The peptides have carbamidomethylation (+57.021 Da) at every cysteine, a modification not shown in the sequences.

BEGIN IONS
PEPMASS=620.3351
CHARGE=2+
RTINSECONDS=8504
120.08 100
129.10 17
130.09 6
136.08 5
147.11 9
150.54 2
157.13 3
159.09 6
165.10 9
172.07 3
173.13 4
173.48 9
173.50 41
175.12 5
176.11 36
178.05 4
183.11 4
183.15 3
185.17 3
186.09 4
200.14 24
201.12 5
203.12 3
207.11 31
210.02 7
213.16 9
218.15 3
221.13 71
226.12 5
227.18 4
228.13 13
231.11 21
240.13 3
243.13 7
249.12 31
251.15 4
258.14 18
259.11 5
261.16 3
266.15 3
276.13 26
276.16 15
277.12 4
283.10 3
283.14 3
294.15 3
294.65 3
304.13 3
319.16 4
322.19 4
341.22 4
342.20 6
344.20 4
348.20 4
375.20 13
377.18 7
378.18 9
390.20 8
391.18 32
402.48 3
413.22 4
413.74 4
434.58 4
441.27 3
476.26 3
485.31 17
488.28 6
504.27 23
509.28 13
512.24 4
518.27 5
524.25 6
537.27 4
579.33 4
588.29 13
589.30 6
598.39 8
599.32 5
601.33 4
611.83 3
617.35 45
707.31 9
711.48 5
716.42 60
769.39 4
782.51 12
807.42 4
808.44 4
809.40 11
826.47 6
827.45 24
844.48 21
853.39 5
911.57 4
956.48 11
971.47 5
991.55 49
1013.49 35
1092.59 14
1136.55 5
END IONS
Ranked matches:
1) FTFQVLIDEK [near certain, 99%]
Monoisotopic mass: 1238.6547 Da
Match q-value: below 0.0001
Source protein: Interferon-induced, double-stranded RNA-activated protein kinase (Eif2ak2, Q03963)
Measured neutral mass: 1238.656 Da
Stretches of unproven order: none
Annotated peaks: 120.08 imm F | 129.10 y1-H2O | 130.09 y1-NH3 | 147.11 y1 | 185.17 VL-CO internal | 200.14 QV-CO internal | 213.16 VL internal | 221.13 a2 | 227.18 LI internal | 228.13 QV internal | 231.11 b2-H2O | 249.12 b2 | 258.14 y2-H2O | 276.13 FQ internal | 276.16 y2 | 341.22 QVL internal | 342.20 LID internal | 375.20 FQV internal | 377.18 TFQ internal | 378.18 b3-H2O | 391.18 y3 | 413.74 y7-H2O 2+ | 441.27 VLID internal | 504.27 y4 | 524.25 b4 | 611.83 parent-NH3 2+ | 617.35 y5 | 716.42 y6 | 826.47 y7-H2O | 827.45 y7-NH3 | 844.48 y7 | 991.55 y8 | 1092.59 y9
Probably mixed in: ESLEAILPQLK (2+), giving 485.31 y4 | 598.39 y5 | 711.48 y6 | 782.51 y7

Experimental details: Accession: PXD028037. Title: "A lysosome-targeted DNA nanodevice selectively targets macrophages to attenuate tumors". Organism of origin: Mus musculus. The digesting enzyme was trypsin. The measurements used Orbitrap Fusion Lumos as the mass spectrometer and HCD for fragmentation.